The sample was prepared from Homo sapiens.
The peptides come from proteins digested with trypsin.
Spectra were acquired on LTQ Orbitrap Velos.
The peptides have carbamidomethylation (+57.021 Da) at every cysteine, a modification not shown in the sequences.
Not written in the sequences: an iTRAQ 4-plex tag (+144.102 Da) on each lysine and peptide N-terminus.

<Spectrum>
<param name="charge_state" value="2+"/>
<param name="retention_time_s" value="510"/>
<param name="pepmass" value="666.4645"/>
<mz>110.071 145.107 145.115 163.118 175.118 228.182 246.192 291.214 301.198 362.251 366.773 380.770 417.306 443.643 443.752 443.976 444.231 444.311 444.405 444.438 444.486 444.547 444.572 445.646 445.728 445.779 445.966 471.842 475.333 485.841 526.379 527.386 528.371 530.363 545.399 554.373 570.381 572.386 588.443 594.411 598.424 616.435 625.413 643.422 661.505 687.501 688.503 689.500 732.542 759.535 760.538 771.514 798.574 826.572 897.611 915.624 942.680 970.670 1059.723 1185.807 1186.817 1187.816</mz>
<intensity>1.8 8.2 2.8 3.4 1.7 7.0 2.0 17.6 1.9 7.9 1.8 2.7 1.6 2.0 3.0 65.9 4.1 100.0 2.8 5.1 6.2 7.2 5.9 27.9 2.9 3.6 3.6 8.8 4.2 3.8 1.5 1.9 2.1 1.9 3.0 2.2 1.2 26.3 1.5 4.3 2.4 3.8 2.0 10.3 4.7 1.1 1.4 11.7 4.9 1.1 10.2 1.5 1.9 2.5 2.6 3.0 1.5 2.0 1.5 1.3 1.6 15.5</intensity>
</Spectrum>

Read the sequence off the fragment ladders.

Charge 2+ and m/z 666.4645 put the neutral mass of the precursor at 1330.914 Da.

y fragments, read from the C-terminus, starting with one water and one proton (19.018):
y1 291.214: +272.196 = K(+144.10)
y2 362.251: +71.037 = A
y3 475.333: +113.082 = L/I
y4 572.386: +97.053 = P
y5 643.422: +71.036 = A
y6 915.624: +272.202 = K(+144.10)
Beyond the last y ion, up to the whole peptide (MH+): 416.30 = K(+144.10) with the terminal +144.10

b series, N-terminal end first, starting from the mass of a proton (1.007):
b1 417.306: +416.299 = K(+144.10) with the terminal +144.10
b2 689.500: +272.194 = K(+144.10)
b3 760.538: +71.038 = A
b5 970.670: +210.132 = maybe L/I + P; order not shown
Last b ion to MH+ minus water: 343.24 = maybe A + K(+144.10); order not shown

The peptide matched here is KKAPLAK; its mass is calculated as 1330.915 Da. The ladders do not distinguish L from I.

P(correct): 0.99
Ions assigned: [(291.214, "y1"), (362.251, "y2"), (417.306, "b1"), (475.333, "y3"), (485.841, "b5++"), (554.373, "y4-H2O"), (572.386, "y4"), (643.422, "y5"), (661.505, "a2"), (689.500, "b2"), (732.542, "a3"), (760.538, "b3"), (915.624, "y6"), (942.680, "a5"), (970.670, "b5")]